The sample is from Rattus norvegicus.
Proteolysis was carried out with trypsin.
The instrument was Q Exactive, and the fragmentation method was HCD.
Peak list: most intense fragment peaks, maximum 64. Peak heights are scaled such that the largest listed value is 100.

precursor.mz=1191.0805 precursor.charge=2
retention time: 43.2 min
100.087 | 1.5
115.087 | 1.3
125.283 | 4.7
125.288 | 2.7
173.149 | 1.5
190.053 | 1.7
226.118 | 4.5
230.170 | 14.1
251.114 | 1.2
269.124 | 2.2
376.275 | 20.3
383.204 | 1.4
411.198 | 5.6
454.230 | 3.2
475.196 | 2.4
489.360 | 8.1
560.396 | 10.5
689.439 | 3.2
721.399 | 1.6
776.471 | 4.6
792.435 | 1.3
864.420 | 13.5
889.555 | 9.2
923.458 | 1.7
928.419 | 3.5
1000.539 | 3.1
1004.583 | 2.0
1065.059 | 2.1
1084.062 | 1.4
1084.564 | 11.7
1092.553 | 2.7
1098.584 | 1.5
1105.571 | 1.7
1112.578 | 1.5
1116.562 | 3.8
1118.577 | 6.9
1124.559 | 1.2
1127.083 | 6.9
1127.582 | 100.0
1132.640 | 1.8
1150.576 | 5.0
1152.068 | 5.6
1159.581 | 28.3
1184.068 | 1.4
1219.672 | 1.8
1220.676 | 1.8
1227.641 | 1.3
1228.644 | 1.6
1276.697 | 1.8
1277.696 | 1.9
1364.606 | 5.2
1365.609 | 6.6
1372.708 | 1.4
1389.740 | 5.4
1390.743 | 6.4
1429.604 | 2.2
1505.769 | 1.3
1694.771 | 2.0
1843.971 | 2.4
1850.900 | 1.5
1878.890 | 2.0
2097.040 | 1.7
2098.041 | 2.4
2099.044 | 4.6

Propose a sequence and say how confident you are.
(ac)-M(ox)ERPQLDSM(ox)SQDLSEALK(tmt) (firm)

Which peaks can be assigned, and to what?
b1 (190.05), whole tag (230.17), y1 (376.28), b3-CH4SO (411.20), b3 (475.20), y2 (489.36), y3 (560.40), y4 (689.44), y5 (776.47), b7-CH4SO (864.42), y6 (889.56), b7 (928.42), y7 (1004.58), y8 (1132.64), y9 (1219.67), y9 isotope (1220.68), y11-CH4SO (1389.74), y11-CH4SO isotope (1390.74)

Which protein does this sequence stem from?
Heme oxygenase 1 (Hmox1, P06762), residues 1 to 18.